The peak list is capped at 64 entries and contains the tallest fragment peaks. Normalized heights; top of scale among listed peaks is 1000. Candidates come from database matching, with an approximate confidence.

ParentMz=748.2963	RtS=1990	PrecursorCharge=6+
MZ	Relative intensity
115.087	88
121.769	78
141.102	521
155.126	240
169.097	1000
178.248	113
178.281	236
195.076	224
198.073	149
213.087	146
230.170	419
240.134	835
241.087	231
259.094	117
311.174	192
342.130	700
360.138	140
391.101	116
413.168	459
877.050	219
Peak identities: b2 (259.094), b3 (360.138), b3-H2O (342.130), b4-H2O (413.168), internal APA (240.134), internal APAA (311.174), tag ion (230.170)
Peptide candidates:
#1 [Acetyl]-SETAPAAPAAAPPAEK[TMT6plex]APVK[TMT6plex]K[TMT6plex]K[TMT6plex]AAK[TMT6plex]K[TMT6plex]AGGTPR: 60%

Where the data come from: Species listed for the study: Homo sapiens and Rattus norvegicus. The digestion used Arg-C. Instrument = Orbitrap Fusion Lumos; fragmentation = HCD.